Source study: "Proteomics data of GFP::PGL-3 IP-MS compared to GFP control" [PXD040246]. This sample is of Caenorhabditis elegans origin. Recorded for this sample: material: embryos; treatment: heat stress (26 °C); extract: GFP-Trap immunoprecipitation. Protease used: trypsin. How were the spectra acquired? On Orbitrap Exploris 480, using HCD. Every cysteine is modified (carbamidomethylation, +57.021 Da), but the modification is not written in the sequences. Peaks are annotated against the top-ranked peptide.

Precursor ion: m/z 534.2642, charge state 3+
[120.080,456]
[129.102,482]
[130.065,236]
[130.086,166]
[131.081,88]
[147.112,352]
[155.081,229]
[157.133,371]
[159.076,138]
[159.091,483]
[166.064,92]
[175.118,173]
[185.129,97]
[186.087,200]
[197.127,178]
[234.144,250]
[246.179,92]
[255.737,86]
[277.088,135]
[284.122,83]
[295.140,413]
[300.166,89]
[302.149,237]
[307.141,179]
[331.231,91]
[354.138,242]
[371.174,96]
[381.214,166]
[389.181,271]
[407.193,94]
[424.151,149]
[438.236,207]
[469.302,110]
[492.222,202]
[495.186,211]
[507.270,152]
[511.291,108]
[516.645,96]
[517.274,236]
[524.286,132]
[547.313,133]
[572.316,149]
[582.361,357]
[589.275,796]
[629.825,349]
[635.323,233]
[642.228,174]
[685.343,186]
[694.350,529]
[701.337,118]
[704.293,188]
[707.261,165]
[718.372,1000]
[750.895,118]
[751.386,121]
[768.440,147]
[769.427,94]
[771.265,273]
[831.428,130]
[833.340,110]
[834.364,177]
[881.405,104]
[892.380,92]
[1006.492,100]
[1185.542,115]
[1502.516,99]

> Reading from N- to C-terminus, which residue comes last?
K = lysine.

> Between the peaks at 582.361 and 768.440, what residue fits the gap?
The difference is 186.079, which corresponds to tryptophan (W), residue mass 186.079.

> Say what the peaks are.
- 589.275: y5
- 159.091: immonium W
- 129.102: y1-H2O
- 295.140: y5++
- 582.361: b6
- 147.112: y1
- 492.222: y4
- 704.293: y6
- 307.141: y2
- 130.086: y1-NH3
- 768.440: b7
- 159.076: b2
- 833.340: y7
- 131.081: a2
- 284.122: internal DPA

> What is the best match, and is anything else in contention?
TGVKPVWEDPANCK
Match confidence: almost certain

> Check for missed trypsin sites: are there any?
Zero missed sites.